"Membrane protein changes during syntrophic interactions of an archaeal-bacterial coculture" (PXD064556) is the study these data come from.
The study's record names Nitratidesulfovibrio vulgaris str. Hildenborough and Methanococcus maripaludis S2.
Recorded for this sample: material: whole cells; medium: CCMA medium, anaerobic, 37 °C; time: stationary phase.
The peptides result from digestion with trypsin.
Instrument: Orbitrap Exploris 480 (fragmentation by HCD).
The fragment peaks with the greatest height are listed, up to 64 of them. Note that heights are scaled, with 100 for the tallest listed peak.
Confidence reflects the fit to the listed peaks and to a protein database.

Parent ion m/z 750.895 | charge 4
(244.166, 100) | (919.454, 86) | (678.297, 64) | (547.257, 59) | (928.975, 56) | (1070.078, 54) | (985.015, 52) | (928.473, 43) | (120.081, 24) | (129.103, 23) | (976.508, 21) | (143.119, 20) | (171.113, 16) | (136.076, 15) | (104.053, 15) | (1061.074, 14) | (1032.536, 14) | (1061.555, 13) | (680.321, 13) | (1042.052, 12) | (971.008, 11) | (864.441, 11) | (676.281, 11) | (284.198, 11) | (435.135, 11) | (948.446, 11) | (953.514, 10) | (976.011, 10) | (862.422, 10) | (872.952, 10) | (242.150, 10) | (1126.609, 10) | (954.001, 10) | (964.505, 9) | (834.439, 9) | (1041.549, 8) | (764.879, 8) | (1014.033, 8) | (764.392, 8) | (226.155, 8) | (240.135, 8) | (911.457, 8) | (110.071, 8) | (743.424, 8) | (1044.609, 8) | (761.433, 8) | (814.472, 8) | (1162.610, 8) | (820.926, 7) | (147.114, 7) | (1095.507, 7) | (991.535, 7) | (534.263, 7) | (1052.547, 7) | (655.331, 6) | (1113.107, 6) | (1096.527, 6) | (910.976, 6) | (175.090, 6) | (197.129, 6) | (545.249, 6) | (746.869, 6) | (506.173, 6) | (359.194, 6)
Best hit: EKLGNEYNFPVVHLSQLLGLAMGMDPK [high, 99%]
Modified residues: none | Chemical formula: C135H214N34O39S2 | Calculated monoisotopic mass: 2999.5249 Da | Backbone bonds with an ion: 15 of 26 | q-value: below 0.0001 | Precursor neutral mass: 2999.551 Da | Stretches of unproven order: E1-N8, P10-H13, G23-M24
Fragment annotation: 147.114: y1, 244.166: y2, 359.194: y3, 547.257: y5, 678.297: y6, 862.422: y8, 919.454: y9, 1032.536: y10, 953.514: y18++, 948.446: b8, 1095.507: b9, 764.392: b13++, 820.926: b14++, 864.441: b15++, 928.473: b16++, 985.015: b17++, 1041.549: b18++, 1070.078: b19++, 1126.609: b20++, 129.103: y1-H2O, 226.155: y2-H2O, 240.135: b2-H2O, 976.011: b17-H2O++, 976.508: b17-NH3++, 1061.074: b19-H2O++, 1061.555: b19-NH3++, 143.119: int. LG-CO, 171.113: int. LG, 197.129: int. PV, 242.150: int. QL, 284.198: int. LLG, 435.135: int. MGMD, 104.053: Imm-M, 110.071: Imm-H, 120.081: Imm-F, 136.076: Imm-Y, 928.975: b16++ M+1, 1042.052: b18++ M+1